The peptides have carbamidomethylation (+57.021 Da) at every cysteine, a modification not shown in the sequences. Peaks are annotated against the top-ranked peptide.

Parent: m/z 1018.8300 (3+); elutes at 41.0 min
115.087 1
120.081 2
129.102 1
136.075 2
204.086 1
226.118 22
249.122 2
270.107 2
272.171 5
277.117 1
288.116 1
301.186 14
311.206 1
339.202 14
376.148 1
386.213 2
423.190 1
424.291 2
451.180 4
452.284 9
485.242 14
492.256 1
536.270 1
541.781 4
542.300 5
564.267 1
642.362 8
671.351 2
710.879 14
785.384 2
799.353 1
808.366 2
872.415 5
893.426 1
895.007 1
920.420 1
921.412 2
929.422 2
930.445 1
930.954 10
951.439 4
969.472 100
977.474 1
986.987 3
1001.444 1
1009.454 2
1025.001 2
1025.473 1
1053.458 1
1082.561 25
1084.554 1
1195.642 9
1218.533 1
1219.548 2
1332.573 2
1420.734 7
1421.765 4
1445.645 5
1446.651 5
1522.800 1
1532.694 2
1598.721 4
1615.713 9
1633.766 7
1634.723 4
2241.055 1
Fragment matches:
y2+: 272.171
y3+: 386.213
y5+: 542.300
y6+: 671.351
y7+: 785.384
y8+: 872.415
y9+: 969.472
y9++: 485.242
y10+: 1082.561
y10++: 541.781
y11+: 1195.642
y13+: 1420.734
y13++: 710.879
b3+: 288.116
b4+: 451.180
b5+: 564.267
b12+: 1332.573
b13+: 1445.645
b14+: 1532.694
b15+: 1633.766
b3-H2O+: 270.107
b15-H2O+: 1615.713
b15-H2O++: 808.366
b17-NH3++: 921.412
b18-H2O++: 977.474
a5+: 536.270
internal PQ: 226.118
internal PQI: 339.202
internal PQIL: 452.284
Y immonium: 136.075
b13+ iso1: 1446.651
ID: ASEYITDVHSNDLSTPQILPSNEGVNPR selected as M+1
Match probability: 0.90
Bonds covered: 16 of 27 | Source protein: Ubiquitin carboxyl-terminal hydrolase 33 (USP33, Q8TEY7) | Location: 408-435 | Protein's organism: Homo sapiens | Observed mass: 3053.468 Da (M+1 peak) | Stretches of unproven order: A1-E3, T6-D12, P16-Q17, G24-V25, P27-R28

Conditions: The sample was obtained from Homo sapiens. Protease for the digest: trypsin. The fragments were produced by HCD.